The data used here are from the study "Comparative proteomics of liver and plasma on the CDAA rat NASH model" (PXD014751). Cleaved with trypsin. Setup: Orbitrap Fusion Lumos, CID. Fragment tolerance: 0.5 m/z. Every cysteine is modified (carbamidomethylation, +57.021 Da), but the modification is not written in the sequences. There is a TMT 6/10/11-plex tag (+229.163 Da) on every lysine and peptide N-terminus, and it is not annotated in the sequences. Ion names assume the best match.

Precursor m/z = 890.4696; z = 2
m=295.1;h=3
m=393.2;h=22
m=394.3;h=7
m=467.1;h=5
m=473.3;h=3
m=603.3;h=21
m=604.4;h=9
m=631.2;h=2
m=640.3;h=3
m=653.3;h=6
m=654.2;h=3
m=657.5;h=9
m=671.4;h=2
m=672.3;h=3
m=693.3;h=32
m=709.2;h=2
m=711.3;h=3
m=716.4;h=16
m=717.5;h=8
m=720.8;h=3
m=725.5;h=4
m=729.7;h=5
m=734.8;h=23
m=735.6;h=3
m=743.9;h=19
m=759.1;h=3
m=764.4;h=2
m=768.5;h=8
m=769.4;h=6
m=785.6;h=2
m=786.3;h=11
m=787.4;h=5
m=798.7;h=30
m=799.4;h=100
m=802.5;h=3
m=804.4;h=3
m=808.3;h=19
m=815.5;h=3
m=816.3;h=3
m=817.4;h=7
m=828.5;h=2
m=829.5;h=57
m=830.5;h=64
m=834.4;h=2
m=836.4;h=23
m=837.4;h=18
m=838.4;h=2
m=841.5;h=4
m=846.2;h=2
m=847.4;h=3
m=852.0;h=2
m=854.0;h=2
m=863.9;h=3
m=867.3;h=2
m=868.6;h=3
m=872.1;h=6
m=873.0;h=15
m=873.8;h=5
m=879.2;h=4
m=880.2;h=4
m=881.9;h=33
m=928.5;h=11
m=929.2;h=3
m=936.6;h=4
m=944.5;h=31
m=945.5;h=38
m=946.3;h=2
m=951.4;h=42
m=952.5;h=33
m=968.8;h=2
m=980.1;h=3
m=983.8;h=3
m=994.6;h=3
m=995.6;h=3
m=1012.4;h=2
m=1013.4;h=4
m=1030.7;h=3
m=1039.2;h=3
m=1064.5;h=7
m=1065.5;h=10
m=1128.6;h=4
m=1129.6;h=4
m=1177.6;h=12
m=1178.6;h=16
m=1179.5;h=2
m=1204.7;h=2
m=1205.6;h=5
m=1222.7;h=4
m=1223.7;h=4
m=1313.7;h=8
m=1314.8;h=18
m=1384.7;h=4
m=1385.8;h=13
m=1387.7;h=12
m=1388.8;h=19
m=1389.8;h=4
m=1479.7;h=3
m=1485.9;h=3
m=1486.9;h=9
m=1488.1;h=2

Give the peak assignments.
y2 295.1; b1 393.2; b1 M+1 394.3; y4 467.1; b3 603.3; b3 M+1 604.4; b4 716.4; b4 M+1 717.5; b5 829.5; y8 836.4; precursor-18^2 881.9; b6 944.5; y9 951.4; y10 1064.5; b8 1128.6; b8 M+1 1129.6; y11 1177.6; b10 1313.7; b11 1384.7; y13 1387.7; b12 1485.9

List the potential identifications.
YPLIIDPSGQATEF (prob. 99%)

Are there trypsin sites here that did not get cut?
Count: 0.

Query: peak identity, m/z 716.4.
The peak at m/z 716.4 belongs to b4, i.e. the first 4 residues (YPLI), charge 1+.